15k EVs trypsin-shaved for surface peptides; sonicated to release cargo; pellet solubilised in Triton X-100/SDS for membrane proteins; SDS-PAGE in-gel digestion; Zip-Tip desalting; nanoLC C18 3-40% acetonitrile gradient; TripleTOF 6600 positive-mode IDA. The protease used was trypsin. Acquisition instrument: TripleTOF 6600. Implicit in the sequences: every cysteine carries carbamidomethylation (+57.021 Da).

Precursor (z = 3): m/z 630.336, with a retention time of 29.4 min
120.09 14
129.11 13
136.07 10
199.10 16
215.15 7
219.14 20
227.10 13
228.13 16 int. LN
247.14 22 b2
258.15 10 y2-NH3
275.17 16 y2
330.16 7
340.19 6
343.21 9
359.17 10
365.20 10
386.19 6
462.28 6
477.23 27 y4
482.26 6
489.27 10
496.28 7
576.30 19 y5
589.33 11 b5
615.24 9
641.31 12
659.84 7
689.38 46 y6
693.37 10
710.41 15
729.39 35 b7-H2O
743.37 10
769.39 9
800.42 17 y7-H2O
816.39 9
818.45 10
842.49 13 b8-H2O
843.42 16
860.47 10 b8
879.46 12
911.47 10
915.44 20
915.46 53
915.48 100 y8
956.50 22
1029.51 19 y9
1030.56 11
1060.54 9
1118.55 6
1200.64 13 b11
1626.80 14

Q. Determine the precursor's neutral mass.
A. Evaluating 3 × (m/z − 1.00728) gives 1887.986 Da.

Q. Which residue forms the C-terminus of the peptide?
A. That is lysine (K).

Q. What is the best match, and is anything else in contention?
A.
1) VFTQLGTLNPELVSDQK	secure, 99%